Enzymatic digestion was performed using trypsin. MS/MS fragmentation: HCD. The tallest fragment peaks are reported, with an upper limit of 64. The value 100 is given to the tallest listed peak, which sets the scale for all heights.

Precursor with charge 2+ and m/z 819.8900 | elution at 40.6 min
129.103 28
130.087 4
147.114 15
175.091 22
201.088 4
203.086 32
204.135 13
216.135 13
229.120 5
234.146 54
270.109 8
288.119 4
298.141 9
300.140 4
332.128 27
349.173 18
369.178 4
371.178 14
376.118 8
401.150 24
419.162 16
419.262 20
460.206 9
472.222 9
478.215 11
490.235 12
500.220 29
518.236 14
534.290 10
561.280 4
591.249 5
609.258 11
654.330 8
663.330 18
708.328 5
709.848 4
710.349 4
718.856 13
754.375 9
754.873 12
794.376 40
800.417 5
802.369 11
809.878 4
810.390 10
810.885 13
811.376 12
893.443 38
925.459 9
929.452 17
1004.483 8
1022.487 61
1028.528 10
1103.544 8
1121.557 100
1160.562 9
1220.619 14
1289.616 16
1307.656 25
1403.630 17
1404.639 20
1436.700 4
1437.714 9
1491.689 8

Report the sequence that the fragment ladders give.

Converting the precursor at m/z 819.8900 (2+) to neutral mass gives 1637.765 Da.

Start at 19.018 (water plus a proton) and follow the y series from the C-terminus:
y1 147.114: +128.096 = K
y2 204.135: +57.021 = G
y4 419.262: +215.127 = possibly K + S
y5 534.290: +115.028 = D
y6 663.330: +129.040 = E
y7 794.376: +131.046 = M
y8 893.443: +99.067 = V
y9 1022.487: +129.044 = E
y10 1121.557: +99.070 = V
y11 1220.619: +99.062 = V
y12 1307.656: +87.037 = S
y13 1436.700: +129.044 = perhaps E
Interval from the last y ion to the full peptide (MH+): 202.07 = possibly A + M, or D + S

Reading from the N-terminal end, the b series starts at a proton (1.007):
b2 203.086: +202.079 = possibly A + M, or D + S, or T + T
b3 332.128: +129.042 = perhaps E
b4 419.162: +87.034 = S
b5 518.236: +99.074 = V

Putting the steps together: <gap 202.079><gap 129.042>SVVEVMED<gap 215.127>GK. This is not a full sequence.

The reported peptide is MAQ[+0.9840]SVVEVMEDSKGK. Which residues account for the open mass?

- MA: calculated 202.078, observed 202.079
- Q[+0.9840]: calculated 129.043, observed 129.042
- SK: calculated 215.127, observed 215.127
Whole peptide: calculated 1637.764 Da, measured 1637.765.

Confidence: very high
Fragment assignments: y1-H2O (129.103), y1-NH3 (130.087), y1 (147.114), a2 (175.091), int AQ[+0.9840] (201.088), b2 (203.086), y2 (204.135), int SK (216.135), int VE (229.120), int AQ[+0.9840]S-H2O (270.109), int AQ[+0.9840]S (288.119), b3 (332.128), int MED (376.118), b4-H2O (401.150), b4 (419.162), y4 (419.262), int EDSK (460.206), a5 (490.235), b5-H2O (500.220), b5 (518.236), y5 (534.290), y10^2 (561.280), y12^2 (654.330), y6 (663.330), y13-H2O^2 (709.848), y13-H2O^2 13C (710.349), y13^2 (718.856), y14^2 (754.375), y14^2 13C (754.873), y7 (794.376), precursor-H2O^2 (810.885), precursor-NH3^2 (811.376), y8 (893.443), y9-H2O (1004.483), y9 (1022.487), y10-H2O (1103.544), y10 (1121.557), y11 (1220.619), y12 (1307.656), y13 (1436.700)